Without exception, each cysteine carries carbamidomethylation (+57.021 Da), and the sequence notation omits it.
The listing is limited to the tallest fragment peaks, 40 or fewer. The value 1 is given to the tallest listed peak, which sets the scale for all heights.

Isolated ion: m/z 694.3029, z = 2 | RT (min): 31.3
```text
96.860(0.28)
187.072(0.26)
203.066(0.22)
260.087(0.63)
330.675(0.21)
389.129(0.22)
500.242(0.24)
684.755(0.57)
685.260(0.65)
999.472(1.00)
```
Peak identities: y_10+ (999.472), y_10++ (500.242), b_2+ +SD (203.066), b_3+ +G (260.087), b_4+ +E (389.129), int(GE) (187.072)
Call: SDGEPDAGEKPAQS
Match probability: 0.60
Next best: anything else, probability 0.40
Neutral mass: 1386.591 Da

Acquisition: The biological material was derived from Pseudomonas aeruginosa PAO1. The study asks how Pseudomonas aeruginosa changes its proteome when it senses siderophores made by other microbes (xenosiderophores). PAO1 was grown under iron starvation with or without different xenosiderophores, and cell lysates were analysed by shotgun proteomics in biological triplicates. Conditions of this sample: strain: PAO1; material: cell lysate; medium: iron-starvation medium. Digestion: trypsin. The mass spectrometer used for acquisition was Q Exactive.